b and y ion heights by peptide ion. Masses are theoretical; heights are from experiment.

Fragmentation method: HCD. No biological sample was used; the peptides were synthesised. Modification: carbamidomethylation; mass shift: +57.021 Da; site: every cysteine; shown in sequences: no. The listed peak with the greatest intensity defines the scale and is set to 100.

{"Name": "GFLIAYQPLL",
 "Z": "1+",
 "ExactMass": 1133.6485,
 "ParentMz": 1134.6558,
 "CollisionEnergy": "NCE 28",
 "peaks": [[205.097,16,"b2"],[245.186,26,"y2"],[318.181,100,"b3"],[342.239,83,"y3"],[431.265,35,"b4"],[470.297,22,"y4"],[502.302,57,"b5"],[633.361,2,"y5"],[665.366,45,"b6"],[793.424,20,"b7"]]}

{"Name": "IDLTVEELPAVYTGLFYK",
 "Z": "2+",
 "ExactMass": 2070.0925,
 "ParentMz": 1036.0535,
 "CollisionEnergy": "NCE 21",
 "peaks": [[147.113,3,"y1"],[342.202,6,"b3"],[443.250,8,"b4"],[542.318,8,"b5"],[671.361,6,"b6"],[800.404,30,"b7"],[891.461,14,"y7"],[913.488,41,"b8"],[1158.619,100,"y10"],[1271.703,20,"y11"],[1400.746,15,"y12"],[1529.789,23,"y13"]]}

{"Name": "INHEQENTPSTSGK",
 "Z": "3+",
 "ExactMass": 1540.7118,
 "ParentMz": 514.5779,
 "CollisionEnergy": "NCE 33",
 "peaks": [[147.113,16,"y1"],[204.134,9,"y2"],[288.653,28,"y6 2+"],[339.177,11,"y7 2+"],[365.193,14,"b3"],[392.214,13,"y4"],[433.194,10,"b7 2+"],[479.246,26,"y5"],[483.717,14,"b8 2+"],[494.236,10,"b4"],[576.299,100,"y6"],[622.294,15,"b5"],[677.346,18,"y7"],[751.337,18,"b6"],[865.380,18,"b7"]]}

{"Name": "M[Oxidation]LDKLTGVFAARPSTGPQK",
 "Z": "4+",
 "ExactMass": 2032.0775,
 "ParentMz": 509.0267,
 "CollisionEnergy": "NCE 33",
 "peaks": [[147.113,14,"y1"],[261.127,5,"b2"],[275.171,1,"y2"],[338.189,1,"y10 3+"],[357.693,1,"y7 2+"],[359.694,1,"b6 2+"],[372.224,5,"y3"],[376.154,4,"b3"],[387.212,9,"y11 3+"],[388.205,3,"b7 2+"],[429.246,4,"y4"],[435.743,2,"y8 2+"],[437.739,1,"b8 2+"],[471.262,25,"y9 2+"],[504.249,3,"b4"],[506.780,63,"y10 2+"],[530.293,2,"y5"],[580.315,100,"y11 2+"],[582.310,1,"b11 2+"],[591.660,3,"y17 3+"],[617.325,5,"y6"],[617.333,5,"b5"],[629.355,2,"y18 3+"],[629.849,7,"y12 2+"],[658.359,22,"y13 2+"],[708.883,10,"y14 2+"],[708.887,10,"b13 2+"],[714.378,6,"y7"],[718.380,2,"b6"],[765.425,6,"y15 2+"],[775.402,12,"b7"],[870.479,1,"y8"],[874.470,5,"b8"],[941.516,2,"y9"],[1012.553,1,"y10"],[1159.622,2,"y11"]]}